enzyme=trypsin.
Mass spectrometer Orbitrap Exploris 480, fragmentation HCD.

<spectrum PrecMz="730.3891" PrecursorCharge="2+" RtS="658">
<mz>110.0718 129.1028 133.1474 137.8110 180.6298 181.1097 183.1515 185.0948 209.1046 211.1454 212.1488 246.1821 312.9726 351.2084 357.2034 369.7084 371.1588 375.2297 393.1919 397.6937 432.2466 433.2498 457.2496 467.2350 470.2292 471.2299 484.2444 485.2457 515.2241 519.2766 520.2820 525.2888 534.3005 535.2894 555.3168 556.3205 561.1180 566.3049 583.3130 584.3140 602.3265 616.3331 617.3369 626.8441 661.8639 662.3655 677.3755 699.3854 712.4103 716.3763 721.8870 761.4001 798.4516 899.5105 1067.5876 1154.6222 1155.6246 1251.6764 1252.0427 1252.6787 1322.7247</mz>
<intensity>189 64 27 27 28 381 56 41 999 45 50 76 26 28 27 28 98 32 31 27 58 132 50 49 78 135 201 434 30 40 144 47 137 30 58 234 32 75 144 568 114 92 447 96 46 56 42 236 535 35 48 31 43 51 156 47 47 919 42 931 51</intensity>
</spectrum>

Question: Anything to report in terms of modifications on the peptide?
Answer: The answer is no.

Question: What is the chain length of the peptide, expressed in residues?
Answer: Length: 14 residues.

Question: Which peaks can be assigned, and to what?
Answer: y(5) = 602.3265; y(6) = 699.3854; y(7) = 798.4516; y(8) = 899.5105; y(10) = 1067.5876; y(10) 2+ = 534.3005; y(11) = 1154.6222; y(12) = 1251.6764; y(13) = 1322.7247; y(13) 2+ = 661.8639; b(2) = 209.1046; b(4) = 393.1919; b(8) = 761.4001; y(4)-H2O = 485.2457; y(5)-H2O = 584.3140; y(10)-H2O 2+ = 525.2888; y(12)-H2O 2+ = 617.3369; a(2) = 181.1097; p-NH3 2+ = 721.8870; internal-PS = 185.0948; imm H = 110.0718; y(13) 2+ M+1 = 662.3655; y(11) M+1 = 1155.6246; y(12) M+1 = 1252.6787

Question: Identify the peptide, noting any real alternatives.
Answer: HAPSPATVPVEQAR
Estimated confidence: almost certain

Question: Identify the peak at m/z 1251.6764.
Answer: m/z 1251.6764 is y(12): the last 12 residues (PSPATVPVEQAR), charge 1+.